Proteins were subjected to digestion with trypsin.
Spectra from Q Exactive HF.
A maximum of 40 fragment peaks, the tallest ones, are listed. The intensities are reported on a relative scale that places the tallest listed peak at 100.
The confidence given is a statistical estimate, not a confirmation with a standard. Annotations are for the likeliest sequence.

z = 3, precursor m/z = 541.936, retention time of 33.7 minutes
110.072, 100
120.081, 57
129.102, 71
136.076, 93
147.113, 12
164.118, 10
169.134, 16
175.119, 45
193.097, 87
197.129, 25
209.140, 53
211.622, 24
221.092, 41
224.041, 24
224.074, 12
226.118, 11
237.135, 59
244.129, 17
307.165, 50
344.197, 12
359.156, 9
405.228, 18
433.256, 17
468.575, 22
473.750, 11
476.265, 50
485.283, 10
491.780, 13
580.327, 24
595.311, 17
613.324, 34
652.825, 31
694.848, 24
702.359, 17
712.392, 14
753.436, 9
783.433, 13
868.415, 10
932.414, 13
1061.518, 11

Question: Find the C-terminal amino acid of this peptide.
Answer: Arginine (R)

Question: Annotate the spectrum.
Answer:
175.12 → y_1 +R
405.23 → y_3 +VM
476.27 → y_4 +A
613.32 → y_5 +H
307.17 → y_5^2+
712.39 → y_6 +V
783.43 → y_7 +A
473.75 → y_8^2+ +Y
1061.52 → y_9 +D
595.31 → y_10^2+ +K
652.83 → y_11^2+ +D
702.36 → y_12^2+ +V
468.58 → y_12^3+
221.09 → b_2 +GY
193.10 → a_2
209.14 → int. VH-28
237.14 → int. VH
244.13 → int. DK
359.16 → int. DKD
110.07 → immonium H
136.08 → immonium Y

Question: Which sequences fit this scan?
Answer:
* GYVDKDYAVHAVMR, 99%